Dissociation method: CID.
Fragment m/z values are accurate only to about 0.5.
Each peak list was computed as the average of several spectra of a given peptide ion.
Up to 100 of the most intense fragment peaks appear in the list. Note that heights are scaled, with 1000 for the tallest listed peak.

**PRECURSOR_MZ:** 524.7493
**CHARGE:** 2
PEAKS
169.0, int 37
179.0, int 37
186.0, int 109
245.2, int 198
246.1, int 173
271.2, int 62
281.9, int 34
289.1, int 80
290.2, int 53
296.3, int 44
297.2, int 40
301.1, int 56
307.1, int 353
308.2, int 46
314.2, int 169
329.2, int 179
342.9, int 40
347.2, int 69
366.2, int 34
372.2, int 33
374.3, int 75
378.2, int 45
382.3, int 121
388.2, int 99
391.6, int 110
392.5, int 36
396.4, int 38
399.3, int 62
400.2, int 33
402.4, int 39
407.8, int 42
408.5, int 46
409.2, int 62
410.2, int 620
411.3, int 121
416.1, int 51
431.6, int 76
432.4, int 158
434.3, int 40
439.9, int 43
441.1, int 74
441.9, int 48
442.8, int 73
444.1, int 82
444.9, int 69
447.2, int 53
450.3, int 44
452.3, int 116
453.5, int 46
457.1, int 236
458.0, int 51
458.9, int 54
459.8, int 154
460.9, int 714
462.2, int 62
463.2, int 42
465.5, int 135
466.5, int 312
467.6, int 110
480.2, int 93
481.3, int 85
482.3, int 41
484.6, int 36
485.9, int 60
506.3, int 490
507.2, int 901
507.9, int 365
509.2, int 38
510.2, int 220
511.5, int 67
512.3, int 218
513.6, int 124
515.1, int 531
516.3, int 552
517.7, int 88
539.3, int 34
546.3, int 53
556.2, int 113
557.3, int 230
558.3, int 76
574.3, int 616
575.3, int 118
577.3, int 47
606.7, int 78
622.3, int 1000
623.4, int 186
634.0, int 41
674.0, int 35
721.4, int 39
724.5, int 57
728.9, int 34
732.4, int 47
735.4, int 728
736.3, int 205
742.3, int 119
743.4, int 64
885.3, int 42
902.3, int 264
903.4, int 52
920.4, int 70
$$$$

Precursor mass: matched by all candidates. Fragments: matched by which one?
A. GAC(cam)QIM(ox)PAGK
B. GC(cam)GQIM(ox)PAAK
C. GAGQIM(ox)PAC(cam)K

C - GAGQIM(ox)PAC(cam)K. Matched b and y ion counts: 5 for A, 5 for B and 12 for C.

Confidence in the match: 99%
Identified fragments: 186.0 b3 | 289.1 y2-H2O | 307.1 y2 | 314.2 b4 | 378.2 y3 | 409.2 b5-H2O | 410.2 b5-NH3 | 411.3 b5-NH3 isotope | 432.4 y7 2+ | 460.9 y8 2+ | 546.3 a6 | 556.2 b6-H2O | 557.3 b6-NH3 | 558.3 b6-NH3 isotope | 574.3 b6 | 575.3 b6 isotope | 622.3 y5 | 623.4 y5 isotope | 735.4 y6 | 736.3 y6 isotope | 742.3 b8 | 743.4 b8 isotope | 902.3 b9 | 920.4 y8